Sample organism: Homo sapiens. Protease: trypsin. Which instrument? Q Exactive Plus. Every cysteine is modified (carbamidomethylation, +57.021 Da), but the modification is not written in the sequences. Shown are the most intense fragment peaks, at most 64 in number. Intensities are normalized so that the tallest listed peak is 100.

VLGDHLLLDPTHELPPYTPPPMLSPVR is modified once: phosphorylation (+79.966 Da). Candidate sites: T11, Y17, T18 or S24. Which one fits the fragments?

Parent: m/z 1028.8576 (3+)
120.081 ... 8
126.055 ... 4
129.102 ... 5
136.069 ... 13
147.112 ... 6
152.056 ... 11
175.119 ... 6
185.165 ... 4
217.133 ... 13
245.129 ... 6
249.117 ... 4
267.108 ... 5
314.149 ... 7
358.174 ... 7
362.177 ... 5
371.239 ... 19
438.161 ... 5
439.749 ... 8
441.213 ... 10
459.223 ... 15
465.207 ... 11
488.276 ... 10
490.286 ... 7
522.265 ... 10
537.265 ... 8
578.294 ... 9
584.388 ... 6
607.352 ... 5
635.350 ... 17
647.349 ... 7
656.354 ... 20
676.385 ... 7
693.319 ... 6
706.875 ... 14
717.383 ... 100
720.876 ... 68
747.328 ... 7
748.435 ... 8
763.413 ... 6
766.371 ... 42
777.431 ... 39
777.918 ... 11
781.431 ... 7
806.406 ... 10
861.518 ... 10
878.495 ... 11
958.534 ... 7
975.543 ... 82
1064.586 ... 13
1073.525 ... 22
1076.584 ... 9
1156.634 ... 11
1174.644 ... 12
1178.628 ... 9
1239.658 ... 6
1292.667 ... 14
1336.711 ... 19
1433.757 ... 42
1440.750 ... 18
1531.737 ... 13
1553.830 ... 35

The modification resides on S24; written in full, VLGDHLLLDPTHELPPYTPPPMLS[+79.9663]PVR. Checked against y_9 2+ at 537.265 and y_9 at 1073.525: S24 fits, no fit for T18. S24, not Y17, is consistent with y_9 2+ at 537.265 and y_9 at 1073.525. S24, not T11, is consistent with b_13 2+ at 720.876, y_13 2+ at 766.371 and b_14 at 1553.830.

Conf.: 99%
Labelled peaks:
y_1 175.119
y_3 371.239
y_9 1073.525
y_9 2+ 537.265
y_13 1531.737
y_13 2+ 766.371
b_5 522.265
b_6 635.350
b_7 748.435
b_8 861.518
b_11 1174.644
b_12 2+ 656.354
b_13 1440.750
b_13 2+ 720.876
b_14 1553.830
y_7-H3PO4 781.431
y_8-H3PO4 878.495
y_8-H3PO4 2+ 439.749
y_9-H3PO4 975.543
y_9-H3PO4 2+ 488.276
y_10-H3PO4 1076.584
y_11-H3PO4 1239.658
y_12-H3PO4 1336.711
y_13-H3PO4 1433.757
y_13-H3PO4 2+ 717.383
b_9-H2O 958.534
b_11-H2O 1156.634
b_12-H2O 2+ 647.349
a_2 185.165
a_6 607.352
int(HE) 267.108
int(PPY) 358.174
int(PPYT) 459.223
int(PTHE) 465.207
int(PTHEL) 578.294